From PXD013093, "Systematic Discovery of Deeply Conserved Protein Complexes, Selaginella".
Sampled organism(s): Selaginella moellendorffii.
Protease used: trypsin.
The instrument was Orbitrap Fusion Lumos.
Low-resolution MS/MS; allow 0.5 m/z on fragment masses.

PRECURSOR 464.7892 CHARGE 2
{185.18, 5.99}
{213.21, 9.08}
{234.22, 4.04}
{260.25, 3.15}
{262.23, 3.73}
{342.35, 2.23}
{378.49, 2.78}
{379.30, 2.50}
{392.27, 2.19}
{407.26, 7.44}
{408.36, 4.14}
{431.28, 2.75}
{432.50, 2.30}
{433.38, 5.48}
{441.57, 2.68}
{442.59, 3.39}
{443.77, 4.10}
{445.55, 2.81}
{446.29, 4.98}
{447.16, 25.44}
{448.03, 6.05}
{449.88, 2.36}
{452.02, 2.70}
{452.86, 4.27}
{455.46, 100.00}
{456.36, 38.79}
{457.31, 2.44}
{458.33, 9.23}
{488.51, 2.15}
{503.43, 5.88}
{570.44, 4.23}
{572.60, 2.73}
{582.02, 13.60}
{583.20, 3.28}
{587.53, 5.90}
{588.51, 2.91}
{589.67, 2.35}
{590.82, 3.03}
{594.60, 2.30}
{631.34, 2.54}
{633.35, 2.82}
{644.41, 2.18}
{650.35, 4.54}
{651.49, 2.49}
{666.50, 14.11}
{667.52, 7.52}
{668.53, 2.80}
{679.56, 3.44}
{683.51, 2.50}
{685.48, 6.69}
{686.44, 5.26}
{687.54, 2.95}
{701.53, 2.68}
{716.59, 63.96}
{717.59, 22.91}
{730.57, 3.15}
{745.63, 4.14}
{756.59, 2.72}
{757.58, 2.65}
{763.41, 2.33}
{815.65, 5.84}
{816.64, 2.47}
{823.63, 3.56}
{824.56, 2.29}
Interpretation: LVELVLDK
Probability: 50%
Other contenders: IVEVLVEK, probability 40%
Precursor neutral mass: 927.564 Da
Fragment matches (top candidate): 262.23 y2, 587.53 y5, 716.59 y6, 815.65 y7, 213.21 b2, 342.35 b3, 455.46 b4, 570.44 y5-NH3, 588.51 y5 M+1, 717.59 y6 M+1, 816.64 y7 M+1